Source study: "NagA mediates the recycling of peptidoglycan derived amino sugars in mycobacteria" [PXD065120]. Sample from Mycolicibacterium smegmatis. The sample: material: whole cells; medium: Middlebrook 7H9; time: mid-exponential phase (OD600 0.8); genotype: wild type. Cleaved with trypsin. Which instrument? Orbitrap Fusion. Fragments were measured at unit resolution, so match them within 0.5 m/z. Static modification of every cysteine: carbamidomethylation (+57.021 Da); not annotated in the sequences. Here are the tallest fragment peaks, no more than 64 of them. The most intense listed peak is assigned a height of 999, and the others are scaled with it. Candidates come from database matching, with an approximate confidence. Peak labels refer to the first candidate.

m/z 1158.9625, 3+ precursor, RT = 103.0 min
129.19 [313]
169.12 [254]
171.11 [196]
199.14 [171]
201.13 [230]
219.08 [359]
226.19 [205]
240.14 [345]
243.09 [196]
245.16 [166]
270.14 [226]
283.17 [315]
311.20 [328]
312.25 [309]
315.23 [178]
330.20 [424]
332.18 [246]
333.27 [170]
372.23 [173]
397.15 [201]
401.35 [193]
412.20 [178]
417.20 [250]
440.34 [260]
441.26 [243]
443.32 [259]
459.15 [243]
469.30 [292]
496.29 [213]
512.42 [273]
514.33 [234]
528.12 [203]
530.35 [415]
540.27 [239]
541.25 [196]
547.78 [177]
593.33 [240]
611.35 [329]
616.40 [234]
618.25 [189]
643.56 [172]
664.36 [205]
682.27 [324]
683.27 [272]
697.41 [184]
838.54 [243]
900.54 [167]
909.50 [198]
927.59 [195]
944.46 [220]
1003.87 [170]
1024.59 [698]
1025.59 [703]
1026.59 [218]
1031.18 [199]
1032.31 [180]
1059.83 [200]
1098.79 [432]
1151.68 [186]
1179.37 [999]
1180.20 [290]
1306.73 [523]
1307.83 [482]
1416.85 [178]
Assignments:
- 245.16: y(4)^2
- 618.25: y(5) +E
- 927.59: y(8) +PLV
- 1024.59: y(9) +P
- 1306.73: y(12) +PGK
- 944.46: y(19)^2
- 219.08: b(2) +AF
- 332.18: b(3) +L
- 129.19: y(1)-H2O
- 201.13: b(2)-H2O
- 401.35: b(4)-H2O
- 909.50: y(8)-H2O or y(18)^2
- 1307.83: y(12)+i
Likeliest peptide: AFLSELESELPAAATGAAAPATVPGKPPLVEQLTK - fairly high
Formula: C157H256N38O50
Monoisotopic mass: 3473.8658 Da
Matched intensity: 23%
Bond coverage: 8 of 34
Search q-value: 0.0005
From protein: Polyketide synthase (pks, Q3L885)
Protein positions: 1423-1457
Protein's organism: Mycolicibacterium smegmatis
Precursor neutral mass: 3473.866 Da